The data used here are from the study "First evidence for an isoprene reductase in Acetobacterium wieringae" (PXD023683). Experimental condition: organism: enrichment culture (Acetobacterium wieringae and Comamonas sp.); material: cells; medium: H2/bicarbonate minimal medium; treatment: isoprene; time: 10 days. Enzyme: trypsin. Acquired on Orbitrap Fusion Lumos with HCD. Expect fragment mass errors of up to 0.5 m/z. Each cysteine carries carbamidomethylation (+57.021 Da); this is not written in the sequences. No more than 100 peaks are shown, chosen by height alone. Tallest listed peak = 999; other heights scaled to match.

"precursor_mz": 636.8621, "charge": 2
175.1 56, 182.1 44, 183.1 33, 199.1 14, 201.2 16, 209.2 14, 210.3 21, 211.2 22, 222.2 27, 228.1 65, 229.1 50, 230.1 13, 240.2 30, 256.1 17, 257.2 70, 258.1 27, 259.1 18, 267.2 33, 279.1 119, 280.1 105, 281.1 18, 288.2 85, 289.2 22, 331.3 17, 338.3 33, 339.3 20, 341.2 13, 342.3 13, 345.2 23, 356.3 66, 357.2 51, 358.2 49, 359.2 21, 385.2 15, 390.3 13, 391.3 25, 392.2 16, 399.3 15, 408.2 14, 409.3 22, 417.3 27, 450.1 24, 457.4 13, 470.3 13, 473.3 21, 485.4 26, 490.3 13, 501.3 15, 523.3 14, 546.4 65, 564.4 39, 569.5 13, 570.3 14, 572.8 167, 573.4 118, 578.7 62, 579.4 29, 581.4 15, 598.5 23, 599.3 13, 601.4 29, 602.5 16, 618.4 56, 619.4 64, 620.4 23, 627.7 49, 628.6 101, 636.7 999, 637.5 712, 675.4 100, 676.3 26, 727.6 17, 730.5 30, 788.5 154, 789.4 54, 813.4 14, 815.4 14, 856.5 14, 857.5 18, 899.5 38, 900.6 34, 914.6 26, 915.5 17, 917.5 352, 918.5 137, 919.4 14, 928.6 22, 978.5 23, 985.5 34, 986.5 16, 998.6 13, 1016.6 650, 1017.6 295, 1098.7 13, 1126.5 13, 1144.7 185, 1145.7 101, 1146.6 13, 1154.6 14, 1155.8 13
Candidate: KKVELEEELR
Confidence: 0.99
Elemental formula: C55H97N15O19
Calculated monoisotopic mass: 1271.7085 Da
Error: +0.9 ppm
Stretches of unproven order: none
Identified fragments:
| m/z | ion |
|---|---|
| 175.1 | y1 |
| 288.2 | y2 |
| 417.3 | y3 |
| 546.4 | y4 |
| 675.4 | y5 |
| 788.5 | y6 |
| 917.5 | y7 |
| 1016.6 | y8 |
| 1144.7 | y9 |
| 572.8 | y9²⁺ |
| 257.2 | b2 |
| 356.3 | b3 |
| 485.4 | b4 |
| 598.5 | b5 |
| 727.6 | b6 |
| 856.5 | b7 |
| 985.5 | b8 |
| 1098.7 | b9 |
| 399.3 | y3-H2O |
| 899.5 | y7-H2O |
| 998.6 | y8-H2O |
| 240.2 | b2-NH3 |
| 581.4 | b5-NH3 |
| 457.4 | a4 |
| 676.3 | y5+i |
| 789.4 | y6+i |
| 918.5 | y7+i |
| 986.5 | b8+i |
| 1017.6 | y8+i |
| 1145.7 | y9+i |